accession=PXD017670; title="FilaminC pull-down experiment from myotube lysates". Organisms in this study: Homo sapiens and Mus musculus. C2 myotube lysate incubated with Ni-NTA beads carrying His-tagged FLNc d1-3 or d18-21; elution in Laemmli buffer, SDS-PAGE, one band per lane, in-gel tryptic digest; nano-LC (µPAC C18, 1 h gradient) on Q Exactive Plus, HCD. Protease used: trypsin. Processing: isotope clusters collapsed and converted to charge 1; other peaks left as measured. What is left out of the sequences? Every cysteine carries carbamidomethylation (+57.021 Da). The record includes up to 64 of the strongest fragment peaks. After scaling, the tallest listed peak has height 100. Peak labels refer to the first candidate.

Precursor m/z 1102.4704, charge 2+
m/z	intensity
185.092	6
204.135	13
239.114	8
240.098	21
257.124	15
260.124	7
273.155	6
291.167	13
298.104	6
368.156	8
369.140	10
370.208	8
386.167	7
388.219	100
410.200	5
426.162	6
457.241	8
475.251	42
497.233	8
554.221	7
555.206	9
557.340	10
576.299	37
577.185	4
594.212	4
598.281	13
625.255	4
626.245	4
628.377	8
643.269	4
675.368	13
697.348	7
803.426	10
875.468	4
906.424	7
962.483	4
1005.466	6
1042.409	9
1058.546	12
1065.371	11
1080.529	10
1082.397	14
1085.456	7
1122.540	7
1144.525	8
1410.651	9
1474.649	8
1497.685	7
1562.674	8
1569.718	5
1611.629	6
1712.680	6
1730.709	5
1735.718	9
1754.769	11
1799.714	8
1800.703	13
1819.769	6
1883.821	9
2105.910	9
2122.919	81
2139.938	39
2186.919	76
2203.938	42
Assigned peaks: 185.092 -> int. SP | 204.135 -> y2 | 239.114 -> b2-H2O | 240.098 -> b2-NH3 | 257.124 -> b2 | 273.155 -> y3-H2O | 291.167 -> y3 | 368.156 -> b3-H2O | 369.140 -> b3-NH3 | 370.208 -> y4-H2O | 386.167 -> b3 | 388.219 -> y4 | 426.162 -> b4-NH3 | 457.241 -> y5-H2O | 475.251 -> y5 | 554.221 -> b5-H2O | 555.206 -> b5-NH3 | 576.299 -> y6 | 625.255 -> b6-H2O | 626.245 -> b6-NH3 | 643.269 -> b6 | 675.368 -> y7 | 803.426 -> y8 | 1058.546 -> y11-CH4SO | 1065.371 -> b10-NH3 | 1082.397 -> b10 | 1122.540 -> y11 | 1410.651 -> y14-CH4SO | 1474.649 -> y14 | 1497.685 -> y15-CH4SO | 1611.629 -> b15-NH3 | 1712.680 -> b16-NH3 | 1799.714 -> b17-NH3 | 1800.703 -> b17-NH3 13C | 1883.821 -> y19-CH4SO | 2203.938 -> parent
Best hit: QQEGEASSQDM(ox)TAQVTSPSGK with a sodium ion in place of a proton (+21.982 Da); the site is not settled [90%]